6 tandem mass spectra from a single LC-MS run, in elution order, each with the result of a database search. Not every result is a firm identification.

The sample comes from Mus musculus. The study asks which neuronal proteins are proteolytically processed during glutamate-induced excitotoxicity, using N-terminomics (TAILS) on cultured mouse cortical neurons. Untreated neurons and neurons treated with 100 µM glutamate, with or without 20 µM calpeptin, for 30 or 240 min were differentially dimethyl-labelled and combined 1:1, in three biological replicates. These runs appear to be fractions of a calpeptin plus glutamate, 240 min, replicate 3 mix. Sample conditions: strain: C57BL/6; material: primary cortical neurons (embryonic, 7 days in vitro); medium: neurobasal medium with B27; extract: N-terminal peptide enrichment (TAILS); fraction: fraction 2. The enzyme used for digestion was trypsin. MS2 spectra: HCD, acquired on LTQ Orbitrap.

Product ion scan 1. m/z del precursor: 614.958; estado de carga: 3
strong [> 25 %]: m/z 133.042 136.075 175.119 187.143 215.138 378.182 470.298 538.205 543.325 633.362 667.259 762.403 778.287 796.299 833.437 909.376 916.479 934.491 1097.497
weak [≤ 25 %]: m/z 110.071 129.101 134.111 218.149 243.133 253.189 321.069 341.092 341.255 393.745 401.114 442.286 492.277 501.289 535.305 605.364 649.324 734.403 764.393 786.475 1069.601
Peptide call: LAK(me2)EYEATLEEC(cam)C(cam)AK
Assignment confidence: probable
Assigned peaks: 762.403 -> b6; 796.299 -> y6; 916.479 -> b8-18; 833.437 -> b7; 378.182 -> y3; 538.205 -> y4; 633.362 -> b5; 667.259 -> y5; 470.298 -> b4; 909.376 -> y7; 187.143 -> int. TL-28; 136.075 -> imm(Y); 778.287 -> y6-18; 934.491 -> b8; 215.138 -> int. TL; 133.042 -> imm(C(cam)); 341.255 -> b3; 321.069 -> int. C(cam)C(cam); 129.101 -> y1-18; 218.149 -> y2; 605.364 -> a5; 243.133 -> int. LE

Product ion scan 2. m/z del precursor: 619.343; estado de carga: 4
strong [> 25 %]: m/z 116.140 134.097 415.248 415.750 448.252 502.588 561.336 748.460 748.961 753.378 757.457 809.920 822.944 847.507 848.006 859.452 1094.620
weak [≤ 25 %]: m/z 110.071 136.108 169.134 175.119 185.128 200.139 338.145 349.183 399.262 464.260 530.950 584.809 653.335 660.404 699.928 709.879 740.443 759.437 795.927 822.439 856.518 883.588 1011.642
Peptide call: AEHAQK(me2)AGHFDK(me2)EIVPVLVSSR
Assignment confidence: outside chance
Assigned peaks: 757.457 -> y7; 561.336 -> y5; 753.378 -> b13^2; 448.252 -> y4; 809.920 -> b14^2; 859.452 -> b15^2; 502.588 -> b13^3; 175.119 -> y1; 660.404 -> y6; 349.183 -> y3; 110.071 -> imm(H); 399.262 -> int. K(me2)EI; 856.518 -> y8; 338.145 -> b3

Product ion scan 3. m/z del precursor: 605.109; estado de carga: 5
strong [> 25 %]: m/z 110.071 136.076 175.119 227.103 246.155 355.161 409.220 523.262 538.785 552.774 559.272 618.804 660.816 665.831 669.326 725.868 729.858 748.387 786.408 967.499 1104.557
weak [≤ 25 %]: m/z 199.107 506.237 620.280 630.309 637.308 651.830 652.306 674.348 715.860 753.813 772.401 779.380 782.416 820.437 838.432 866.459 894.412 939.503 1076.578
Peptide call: TGTYRQLFHPEQLITGK(me2)EDAANNYAR
Assignment confidence: probable
Assigned peaks: 1104.557 -> b9; 669.326 -> y12^2; 729.858 -> b12^2; 967.499 -> b8; 175.119 -> y1; 355.161 -> int. PEQ; 748.387 -> b19^3; 246.155 -> y2; 665.831 -> b11^2; 660.816 -> y12-17^2; 110.071 -> imm(H); 136.076 -> imm(Y); 409.220 -> y3; 523.262 -> y4; 786.408 -> b13^2; 227.103 -> int. PE; 618.804 -> y11^2; 725.868 -> y13^2; 637.308 -> y5; 779.380 -> y7; 939.503 -> a8; 199.107 -> int. PE-28; 772.401 -> y20^3; 782.416 -> y14^2; 506.237 -> y4-17; 620.280 -> y5-17; 894.412 -> y8; 820.437 -> b7

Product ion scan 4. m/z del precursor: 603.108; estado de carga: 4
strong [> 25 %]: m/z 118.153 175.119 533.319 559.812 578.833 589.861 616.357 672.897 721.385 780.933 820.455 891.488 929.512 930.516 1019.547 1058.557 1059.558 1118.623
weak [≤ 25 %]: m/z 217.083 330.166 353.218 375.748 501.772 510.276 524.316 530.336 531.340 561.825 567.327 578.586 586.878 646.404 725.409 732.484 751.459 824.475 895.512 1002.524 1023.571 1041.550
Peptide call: (me2)-K(me2)K(me2)PAGPSVSELIVQAVSSSK(me2)ER
Assignment confidence: uncertain
Assigned peaks: 533.319 -> b10^2; 589.861 -> b11^2; 721.385 -> y6; 891.488 -> y8; 559.812 -> y10^2; 1019.547 -> y9; 820.455 -> y7; 175.119 -> y1; 672.897 -> y12^2; 616.357 -> y11^2; 1118.623 -> y10; 780.933 -> y14^2; 524.316 -> b10-18^2; 510.276 -> y9^2; 646.404 -> b12^2; 217.083 -> int. SE; 330.166 -> int. SEL; 375.748 -> b7^2; 732.484 -> b7-18; 751.459 -> b14-17^2; 1002.524 -> y9-17

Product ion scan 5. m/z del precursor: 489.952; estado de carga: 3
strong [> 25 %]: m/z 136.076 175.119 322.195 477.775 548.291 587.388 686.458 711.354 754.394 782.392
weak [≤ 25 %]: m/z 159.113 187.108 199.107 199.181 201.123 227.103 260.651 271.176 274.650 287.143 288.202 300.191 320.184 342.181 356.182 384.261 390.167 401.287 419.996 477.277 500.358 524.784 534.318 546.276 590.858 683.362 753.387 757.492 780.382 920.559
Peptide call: R(me2)HPEYAVSVLLR
Assignment confidence: probable
Assigned peaks: 587.388 -> y5; 548.291 -> b4; 175.119 -> y1; 322.195 -> b2; 136.076 -> imm(Y); 782.392 -> b6; 686.458 -> y6; 754.394 -> a6; 711.354 -> b5; 401.287 -> y3; 500.358 -> y4; 274.650 -> b4^2; 757.492 -> y7; 356.182 -> b5^2; 920.559 -> y8; 683.362 -> a5; 271.176 -> y2-17; 187.108 -> int. VS; 159.113 -> int. VS-28; 227.103 -> int. PE; 300.191 -> int. SVL; 288.202 -> y2; 384.261 -> y3-17; 201.123 -> b3-18^2; 390.167 -> int. PEY; 199.107 -> int. PE-28

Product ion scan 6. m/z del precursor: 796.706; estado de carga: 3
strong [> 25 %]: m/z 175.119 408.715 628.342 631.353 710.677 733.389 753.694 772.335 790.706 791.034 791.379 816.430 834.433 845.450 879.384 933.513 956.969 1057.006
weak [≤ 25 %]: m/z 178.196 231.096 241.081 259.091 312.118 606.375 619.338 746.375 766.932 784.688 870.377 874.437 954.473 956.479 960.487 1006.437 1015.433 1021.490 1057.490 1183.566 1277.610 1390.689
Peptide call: EEAESTLQSFRQDVDNASLAR with a sodium ion in place of a proton (+21.982 Da); the site is not settled
Assignment confidence: uncertain
Assigned peaks: 175.119 -> y1; 791.034 -> parent-17^3; 631.353 -> y6; 879.384 -> b15^2; 772.335 -> b13^2; 845.450 -> y8; 790.706 -> parent-18^3; 710.677 -> y19^3; 753.694 -> y20^3; 1057.006 -> y19-17^2; 746.375 -> y7; 259.091 -> b2; 1021.490 -> y18-17^2; 1006.437 -> b18-18^2; 231.096 -> a2; 954.473 -> y17^2; 312.118 -> b3-18; 1015.433 -> b18^2; 870.377 -> b15-18^2; 241.081 -> b2-18; 960.487 -> y9